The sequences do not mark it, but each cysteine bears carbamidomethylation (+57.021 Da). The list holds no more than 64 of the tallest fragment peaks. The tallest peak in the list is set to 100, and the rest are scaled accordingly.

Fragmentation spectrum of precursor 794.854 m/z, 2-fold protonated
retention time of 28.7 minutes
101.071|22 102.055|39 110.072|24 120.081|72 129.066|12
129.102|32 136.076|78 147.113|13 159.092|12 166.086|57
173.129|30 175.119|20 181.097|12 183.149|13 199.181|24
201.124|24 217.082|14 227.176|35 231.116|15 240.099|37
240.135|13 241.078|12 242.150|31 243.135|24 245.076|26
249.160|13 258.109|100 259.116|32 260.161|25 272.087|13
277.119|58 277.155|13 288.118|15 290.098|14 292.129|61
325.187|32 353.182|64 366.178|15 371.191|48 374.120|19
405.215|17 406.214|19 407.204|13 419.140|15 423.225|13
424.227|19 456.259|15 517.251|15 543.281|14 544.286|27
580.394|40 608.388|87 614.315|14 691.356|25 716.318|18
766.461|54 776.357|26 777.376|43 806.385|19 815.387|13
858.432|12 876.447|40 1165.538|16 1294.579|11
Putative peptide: KELGDAYVSSDEEF
P(correct): 0.99
Intensity explained: 30% | Cleavages seen: 7 of 13 | Protein: Elongation factor 3A (YEF3, P16521) | Position in protein: 1031-1044 | Organism: Saccharomyces cerevisiae
Explained peaks: 102.055 [imm E], 120.081 [imm F], 136.076 [imm Y], 166.086 [y1], 240.135 [b2-H2O], 272.087 [internal SSD-H2O], 277.119 [y2-H2O], 290.098 [internal SSD], 374.120 [internal DEE], 419.140 [internal SSDE], 517.251 [b10-NH3++], 543.281 [b5], 614.315 [b6], 777.376 [b7], 858.432 [b8-H2O], 876.447 [b8], 1165.538 [b11], 1294.579 [b12]

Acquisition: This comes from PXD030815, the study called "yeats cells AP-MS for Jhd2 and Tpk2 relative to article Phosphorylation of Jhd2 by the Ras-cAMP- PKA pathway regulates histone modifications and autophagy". Organism of origin: Saccharomyces cerevisiae. Experimental condition: material: affinity-purified protein complexes from cell lysate; medium: YPD rich medium; time: grown to OD600 1.0; extract: anti-FLAG or IgG bead affinity purification, on-bead trypsin digest. Cleaved with trypsin. Acquisition: HCD on Q Exactive HF.